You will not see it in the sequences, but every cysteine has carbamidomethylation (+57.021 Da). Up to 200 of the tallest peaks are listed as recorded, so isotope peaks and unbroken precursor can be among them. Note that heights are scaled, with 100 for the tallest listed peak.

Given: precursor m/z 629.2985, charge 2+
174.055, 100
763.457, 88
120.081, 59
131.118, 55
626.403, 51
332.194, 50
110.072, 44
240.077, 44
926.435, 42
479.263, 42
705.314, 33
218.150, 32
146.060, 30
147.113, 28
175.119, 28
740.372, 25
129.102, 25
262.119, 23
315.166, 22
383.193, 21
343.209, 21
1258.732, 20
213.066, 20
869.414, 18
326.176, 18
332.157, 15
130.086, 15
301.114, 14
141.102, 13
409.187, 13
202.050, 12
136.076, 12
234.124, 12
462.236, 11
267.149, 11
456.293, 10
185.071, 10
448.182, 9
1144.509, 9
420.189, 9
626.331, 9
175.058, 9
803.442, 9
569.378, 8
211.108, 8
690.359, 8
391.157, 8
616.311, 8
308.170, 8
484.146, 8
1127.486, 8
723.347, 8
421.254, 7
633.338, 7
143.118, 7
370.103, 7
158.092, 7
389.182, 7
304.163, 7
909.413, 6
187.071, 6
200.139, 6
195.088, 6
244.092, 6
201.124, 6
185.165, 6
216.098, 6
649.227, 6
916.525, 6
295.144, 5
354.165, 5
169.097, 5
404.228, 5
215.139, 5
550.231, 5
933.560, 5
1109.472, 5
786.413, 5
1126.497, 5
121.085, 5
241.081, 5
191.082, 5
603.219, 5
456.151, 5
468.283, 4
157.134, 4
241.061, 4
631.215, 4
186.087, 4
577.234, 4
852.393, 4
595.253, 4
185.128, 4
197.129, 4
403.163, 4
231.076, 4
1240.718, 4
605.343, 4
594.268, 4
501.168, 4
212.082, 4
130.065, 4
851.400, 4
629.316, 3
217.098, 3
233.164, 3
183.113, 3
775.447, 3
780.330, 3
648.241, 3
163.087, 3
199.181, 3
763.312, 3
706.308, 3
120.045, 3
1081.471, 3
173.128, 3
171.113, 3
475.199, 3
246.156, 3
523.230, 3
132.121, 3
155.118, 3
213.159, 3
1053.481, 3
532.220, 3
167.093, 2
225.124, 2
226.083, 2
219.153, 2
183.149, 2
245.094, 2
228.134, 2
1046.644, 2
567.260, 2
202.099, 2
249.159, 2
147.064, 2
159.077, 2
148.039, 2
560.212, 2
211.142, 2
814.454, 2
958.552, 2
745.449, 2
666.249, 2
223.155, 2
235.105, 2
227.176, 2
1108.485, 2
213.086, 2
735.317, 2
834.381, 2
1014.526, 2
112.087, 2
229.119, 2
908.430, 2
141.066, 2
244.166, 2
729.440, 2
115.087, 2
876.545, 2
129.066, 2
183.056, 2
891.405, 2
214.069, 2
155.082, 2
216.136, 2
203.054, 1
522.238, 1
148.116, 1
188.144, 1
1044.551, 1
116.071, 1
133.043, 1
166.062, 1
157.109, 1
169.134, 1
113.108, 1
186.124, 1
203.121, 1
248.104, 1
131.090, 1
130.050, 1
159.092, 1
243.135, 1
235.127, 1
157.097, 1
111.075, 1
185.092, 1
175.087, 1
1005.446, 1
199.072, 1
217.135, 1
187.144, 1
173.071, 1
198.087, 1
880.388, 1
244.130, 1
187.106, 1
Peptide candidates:
1. LW[Dioxidation]GENFFNAK: highly likely, 90%
PTMs: dioxidation on W2
Calculated monoisotopic mass: 1256.5826 Da
Explained intensity: 31%
Bonds covered: 9 of 9
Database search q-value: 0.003
Neutral mass: 1256.582 Da
Order not fixed by the main ion series: none
Assignments:
  120.081 imm F
  121.085 imm F isotope
  129.102 y1-H2O
  130.086 y1-NH3
  131.090 y1-NH3 isotope
  147.113 y1
  148.116 y1 isotope
  159.092 imm W
  200.139 y2-H2O
  201.124 y2-NH3
  218.150 y2
  219.153 y2 isotope
  301.114 internal GEN
  304.163 a2
  315.166 y3-NH3
  332.157 b2
  332.194 y3
  389.182 b3
  409.187 internal NFF
  448.182 internal GENF
  462.236 y4-NH3
  479.263 y4
  523.230 internal NFFN
  626.331 y5
  723.347 y6-NH3
  740.372 y6
  851.400 y7-H2O
  852.393 y7-NH3
  869.414 y7
  908.430 y8-H2O
  909.413 y8-NH3
  926.435 y8
  1126.497 y9-H2O
  1127.486 y9-NH3
  1144.509 y9

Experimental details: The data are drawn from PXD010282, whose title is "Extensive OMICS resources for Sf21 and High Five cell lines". Organisms in this study: Spodoptera frugiperda and Trichoplusia ni. The sample: strain: Sf21; material: cells; extract: tryptic peptides, high pH reversed-phase prefractionated; method: MaxQuant Andromeda peak list, HCD FTMS. enzyme=trypsin. Where isotope peaks gave a fragment's charge, it was converted to its singly charged m/z.